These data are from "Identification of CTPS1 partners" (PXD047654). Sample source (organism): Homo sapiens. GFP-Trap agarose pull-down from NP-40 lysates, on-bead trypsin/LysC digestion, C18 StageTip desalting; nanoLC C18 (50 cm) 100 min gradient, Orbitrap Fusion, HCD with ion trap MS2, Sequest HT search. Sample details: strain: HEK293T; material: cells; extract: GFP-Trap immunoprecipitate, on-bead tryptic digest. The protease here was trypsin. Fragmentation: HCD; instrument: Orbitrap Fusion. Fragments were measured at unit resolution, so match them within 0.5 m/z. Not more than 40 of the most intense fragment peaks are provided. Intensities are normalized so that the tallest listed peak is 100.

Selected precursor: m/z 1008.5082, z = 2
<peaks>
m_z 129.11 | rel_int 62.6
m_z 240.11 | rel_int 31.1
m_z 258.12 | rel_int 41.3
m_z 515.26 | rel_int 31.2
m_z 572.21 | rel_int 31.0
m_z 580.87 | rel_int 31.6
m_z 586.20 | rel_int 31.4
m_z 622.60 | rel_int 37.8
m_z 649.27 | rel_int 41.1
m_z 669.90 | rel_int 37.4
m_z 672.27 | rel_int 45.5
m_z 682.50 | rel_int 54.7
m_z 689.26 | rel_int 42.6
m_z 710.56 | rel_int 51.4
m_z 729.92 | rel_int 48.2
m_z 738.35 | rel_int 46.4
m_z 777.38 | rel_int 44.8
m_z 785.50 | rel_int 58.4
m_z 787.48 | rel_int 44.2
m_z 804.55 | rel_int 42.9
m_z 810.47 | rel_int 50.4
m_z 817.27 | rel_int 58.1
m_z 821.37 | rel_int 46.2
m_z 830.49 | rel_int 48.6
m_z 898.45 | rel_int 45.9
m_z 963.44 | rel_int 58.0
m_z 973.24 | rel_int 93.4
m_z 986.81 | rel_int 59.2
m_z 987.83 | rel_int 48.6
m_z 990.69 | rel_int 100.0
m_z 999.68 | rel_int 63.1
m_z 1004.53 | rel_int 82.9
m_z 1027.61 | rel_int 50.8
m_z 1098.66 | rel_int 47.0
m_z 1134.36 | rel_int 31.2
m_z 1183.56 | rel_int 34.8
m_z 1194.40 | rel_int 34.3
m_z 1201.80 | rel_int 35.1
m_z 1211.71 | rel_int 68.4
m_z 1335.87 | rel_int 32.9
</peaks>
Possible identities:
- RTPM(+15.99)GLLLEALGQEQEAGS (0.90)
Molecular formula: C84H142N24O31S
Share of listed intensity explained: 26%
Cleavages seen: 7 of 18
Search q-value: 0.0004
Organism: Homo sapiens
Measured neutral mass: 2015.002 Da
Peak assignments: b11 = 1211.71, precursor-18^2 = 999.68, a1 = 129.11, b7 = 785.50, b9 = 1027.61, b10 = 1098.66, b8 = 898.45, b6 = 672.27, b2 = 258.12, b2-18 = 240.11